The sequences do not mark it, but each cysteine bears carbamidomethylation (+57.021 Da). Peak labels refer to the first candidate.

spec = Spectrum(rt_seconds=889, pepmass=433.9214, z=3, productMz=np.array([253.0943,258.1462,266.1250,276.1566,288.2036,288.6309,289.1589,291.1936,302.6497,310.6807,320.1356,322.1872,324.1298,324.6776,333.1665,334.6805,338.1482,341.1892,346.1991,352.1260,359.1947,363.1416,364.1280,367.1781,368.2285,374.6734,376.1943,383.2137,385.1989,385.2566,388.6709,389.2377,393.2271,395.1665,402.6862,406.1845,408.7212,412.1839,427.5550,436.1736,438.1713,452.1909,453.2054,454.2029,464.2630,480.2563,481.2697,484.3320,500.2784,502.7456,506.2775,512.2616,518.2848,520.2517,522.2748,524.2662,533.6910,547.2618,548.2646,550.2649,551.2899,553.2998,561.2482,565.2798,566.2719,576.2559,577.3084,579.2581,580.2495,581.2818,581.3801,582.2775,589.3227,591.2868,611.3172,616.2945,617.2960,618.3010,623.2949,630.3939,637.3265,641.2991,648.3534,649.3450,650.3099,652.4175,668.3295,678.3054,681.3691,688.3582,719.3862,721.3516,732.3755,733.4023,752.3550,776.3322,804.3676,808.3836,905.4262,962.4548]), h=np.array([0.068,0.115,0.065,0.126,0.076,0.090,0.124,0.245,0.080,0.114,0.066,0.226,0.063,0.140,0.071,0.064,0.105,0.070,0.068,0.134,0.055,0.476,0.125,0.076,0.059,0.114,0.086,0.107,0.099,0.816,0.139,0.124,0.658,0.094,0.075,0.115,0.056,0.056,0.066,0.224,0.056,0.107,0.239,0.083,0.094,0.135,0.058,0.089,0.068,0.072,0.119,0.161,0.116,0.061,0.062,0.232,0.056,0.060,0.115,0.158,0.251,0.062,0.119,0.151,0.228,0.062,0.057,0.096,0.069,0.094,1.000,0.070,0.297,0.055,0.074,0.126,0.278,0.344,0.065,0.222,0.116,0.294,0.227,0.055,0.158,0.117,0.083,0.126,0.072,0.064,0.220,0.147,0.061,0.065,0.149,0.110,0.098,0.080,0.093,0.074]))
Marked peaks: y2 (288.20) | y3 (385.26) | y4 (484.33) | y5 (581.38) | y5^2+ (291.19) | y6 (652.42) | b4 (480.26) | b5 (577.31) | b5^2+ (289.16) | b6 (648.35) | b6^2+ (324.68) | b7 (719.39) | b8^2+ (408.72) | y3-17 (368.23)
Ranking: {"KHVDPAAPVPLR": "99%"}
Mods: none | Molecular formula: C59H98N18O15 | Calculated mass: 1298.7459 Da | Mass error: -2.7 ppm | Protein: Uncharacterized protein (MXAN_4150, Q1D4U8) | Protein positions: 29-40 | Taxon: Myxococcus xanthus | Order taken from the database: K1-D4, L11-R12
Probably co-isolated: QGLVTYEEAHR, 3+, precursor 434.89. Ions: y3 (383.21) | y4 (512.26) | y5 (641.30) | y6 (804.37)

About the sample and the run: This one is from Myxococcus xanthus DK 1622. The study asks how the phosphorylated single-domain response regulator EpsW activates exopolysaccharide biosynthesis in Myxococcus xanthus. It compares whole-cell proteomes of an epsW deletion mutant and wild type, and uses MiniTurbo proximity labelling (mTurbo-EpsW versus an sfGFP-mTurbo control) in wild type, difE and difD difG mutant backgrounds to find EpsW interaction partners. Sample details: strain: DK1622 background; material: cells. Peptides were generated by digestion with trypsin. The peptide ions were fragmented by HCD; the mass spectrometer was Orbitrap Exploris 480.